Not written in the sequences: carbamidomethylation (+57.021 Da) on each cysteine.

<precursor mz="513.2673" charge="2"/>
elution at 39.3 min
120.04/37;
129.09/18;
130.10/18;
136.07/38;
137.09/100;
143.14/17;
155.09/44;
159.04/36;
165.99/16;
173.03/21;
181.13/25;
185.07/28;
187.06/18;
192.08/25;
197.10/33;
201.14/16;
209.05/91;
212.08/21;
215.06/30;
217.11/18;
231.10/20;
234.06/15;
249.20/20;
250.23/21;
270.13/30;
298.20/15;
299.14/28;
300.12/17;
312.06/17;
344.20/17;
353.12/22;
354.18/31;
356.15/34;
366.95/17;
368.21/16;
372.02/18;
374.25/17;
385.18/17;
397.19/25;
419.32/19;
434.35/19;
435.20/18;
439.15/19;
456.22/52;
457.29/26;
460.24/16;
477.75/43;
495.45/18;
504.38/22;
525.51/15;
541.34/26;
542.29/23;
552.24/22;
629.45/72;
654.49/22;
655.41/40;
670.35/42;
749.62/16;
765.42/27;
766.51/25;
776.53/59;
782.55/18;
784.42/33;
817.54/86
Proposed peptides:
1. AHFTIWDK(+8) - secure, 99%
Mods: a heavy SILAC label on K8 | Elemental formula: C43[13C]6H68N10[15N]2O12 | Calculated mass: 1024.5222 Da | Mass error: -2.1 ppm | Cleavages seen: 6 of 7 | Protein match: Large ribosomal subunit protein mL39 (MRPL39, Q9NYK5) | Position in protein: 308-315
Ions assigned: [(137.09, "y1-H2O"), (209.05, "b2"), (817.54, "y6"), (456.22, "y3"), (155.09, "y1"), (477.75, "y7++"), (670.35, "y5"), (120.04, "immonium F"), (159.04, "immonium W"), (356.15, "b3"), (270.13, "y2"), (181.13, "a2"), (552.24, "b5-H2O or y4-NH3"), (504.38, "precursor-H2O++"), (439.15, "b4-H2O or y3-NH3")]

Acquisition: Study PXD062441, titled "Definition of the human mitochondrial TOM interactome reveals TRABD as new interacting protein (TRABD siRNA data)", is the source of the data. Organism: Homo sapiens. Conditions of this sample: strain: HEK293 Flp-In T-REx; material: whole cell lysate; medium: SILAC DMEM high glucose with 10% dialyzed FBS; time: 72 h after siRNA transfection; silac mix: TRABD siRNA versus non-targeting siRNA. Protease used: trypsin. MS/MS on Orbitrap Ascend, fragmentation by HCD. Expect fragment mass errors of up to 0.5 m/z.